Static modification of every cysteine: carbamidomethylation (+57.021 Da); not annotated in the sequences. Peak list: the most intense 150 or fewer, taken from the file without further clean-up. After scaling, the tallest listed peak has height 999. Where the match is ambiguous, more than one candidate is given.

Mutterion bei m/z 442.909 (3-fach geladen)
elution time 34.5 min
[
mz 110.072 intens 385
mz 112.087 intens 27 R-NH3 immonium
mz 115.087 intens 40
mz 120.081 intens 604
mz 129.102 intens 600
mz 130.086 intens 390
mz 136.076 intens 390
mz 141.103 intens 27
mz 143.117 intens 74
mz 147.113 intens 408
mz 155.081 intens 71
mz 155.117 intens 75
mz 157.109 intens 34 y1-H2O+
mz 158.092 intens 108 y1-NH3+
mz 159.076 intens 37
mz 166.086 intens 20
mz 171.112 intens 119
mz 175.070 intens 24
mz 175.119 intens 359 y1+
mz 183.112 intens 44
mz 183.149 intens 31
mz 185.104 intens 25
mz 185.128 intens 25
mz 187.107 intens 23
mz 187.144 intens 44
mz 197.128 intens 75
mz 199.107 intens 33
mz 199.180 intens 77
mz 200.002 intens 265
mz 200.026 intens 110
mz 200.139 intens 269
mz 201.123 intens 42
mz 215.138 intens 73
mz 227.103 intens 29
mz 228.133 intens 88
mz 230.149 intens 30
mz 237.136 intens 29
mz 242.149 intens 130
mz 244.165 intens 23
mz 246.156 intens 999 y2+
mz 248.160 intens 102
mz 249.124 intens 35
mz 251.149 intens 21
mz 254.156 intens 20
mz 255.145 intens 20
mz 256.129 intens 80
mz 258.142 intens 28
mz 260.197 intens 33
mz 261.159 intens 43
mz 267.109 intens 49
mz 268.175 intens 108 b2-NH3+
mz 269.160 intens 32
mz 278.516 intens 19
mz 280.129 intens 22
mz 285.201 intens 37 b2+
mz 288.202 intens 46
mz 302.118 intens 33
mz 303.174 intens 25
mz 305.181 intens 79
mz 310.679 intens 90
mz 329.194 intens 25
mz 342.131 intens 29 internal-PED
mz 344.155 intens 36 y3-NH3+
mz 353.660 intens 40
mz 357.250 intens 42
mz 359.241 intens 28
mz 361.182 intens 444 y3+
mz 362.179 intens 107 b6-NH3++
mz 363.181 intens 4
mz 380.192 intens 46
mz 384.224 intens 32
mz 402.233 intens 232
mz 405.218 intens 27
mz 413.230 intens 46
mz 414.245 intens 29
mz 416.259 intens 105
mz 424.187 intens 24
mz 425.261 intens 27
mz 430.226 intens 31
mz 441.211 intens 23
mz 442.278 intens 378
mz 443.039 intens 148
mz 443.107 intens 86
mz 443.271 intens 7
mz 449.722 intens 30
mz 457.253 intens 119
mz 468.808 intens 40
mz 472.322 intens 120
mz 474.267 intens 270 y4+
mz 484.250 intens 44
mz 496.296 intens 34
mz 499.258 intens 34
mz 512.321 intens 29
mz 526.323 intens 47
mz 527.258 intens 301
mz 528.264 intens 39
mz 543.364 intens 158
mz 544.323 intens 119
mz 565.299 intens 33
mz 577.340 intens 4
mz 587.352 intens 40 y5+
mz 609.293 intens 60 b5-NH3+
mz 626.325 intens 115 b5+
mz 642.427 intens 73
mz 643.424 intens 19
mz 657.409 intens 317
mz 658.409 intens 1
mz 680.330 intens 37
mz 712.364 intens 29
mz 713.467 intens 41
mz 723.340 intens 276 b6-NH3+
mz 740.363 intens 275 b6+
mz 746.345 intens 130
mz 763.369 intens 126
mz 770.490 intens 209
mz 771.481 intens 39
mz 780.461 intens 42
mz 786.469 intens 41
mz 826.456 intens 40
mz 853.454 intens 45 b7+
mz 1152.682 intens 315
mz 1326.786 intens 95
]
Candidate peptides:
  KRPEDNLIDAR (99%)
Mods: none | Chemical formula: C55H95N19O19 | Monoisotopic mass: 1325.7052 Da | Share of listed intensity explained: 26% | Bonds covered: 7 of 10 | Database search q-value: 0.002 | Source protein: Uncharacterized protein LOC725164 isoform X1 (LOC725164, A0A7M7GPA9)

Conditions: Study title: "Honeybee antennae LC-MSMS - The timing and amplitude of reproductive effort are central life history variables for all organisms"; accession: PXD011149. Sampled organism(s): Apis mellifera. Proteins were proteolysed with trypsin. For these measurements the instrument was Q Exactive.